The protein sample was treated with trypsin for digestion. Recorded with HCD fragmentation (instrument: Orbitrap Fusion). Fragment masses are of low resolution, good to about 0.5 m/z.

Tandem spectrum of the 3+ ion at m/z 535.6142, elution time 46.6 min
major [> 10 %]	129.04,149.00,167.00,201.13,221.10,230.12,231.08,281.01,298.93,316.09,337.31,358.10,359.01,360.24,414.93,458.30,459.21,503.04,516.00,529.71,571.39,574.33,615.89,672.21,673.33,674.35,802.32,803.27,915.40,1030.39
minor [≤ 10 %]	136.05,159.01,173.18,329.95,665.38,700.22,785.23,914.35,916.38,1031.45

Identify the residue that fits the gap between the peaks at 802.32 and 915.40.
The distance between the peaks is 113.08, which fits the residue mass of leucine or isoleucine (L/I), 113.08.

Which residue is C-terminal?
Arginine (R)

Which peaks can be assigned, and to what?
360.24 = y(3), 459.21 = y(4), 230.12 = y(4)^2, 574.33 = y(5), 673.33 = y(6), 337.31 = y(6)^2, 802.32 = y(7), 915.40 = y(8), 458.30 = y(8)^2, 1030.39 = y(9), 615.89 = y(11)^2, 665.38 = y(12)^2, 571.39 = y(10)-18^2, 358.10 = b(3)-17, 672.21 = b(6)-18, 914.35 = b(8)-18, 516.00 = y(9)^2 or b(9)^2, 529.71 = precursor-18^3, 674.35 = y(6) iso1, 916.38 = y(8) iso1

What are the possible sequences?
QFVAEDLEVDVKGR
Match confidence: confident, 99%

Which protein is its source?
Dehydrogenase/reductase (SDR family) member 12 L homeolog (dhrs12.L, Q66J66), residues 28 to 41 (shared; other genes: 1).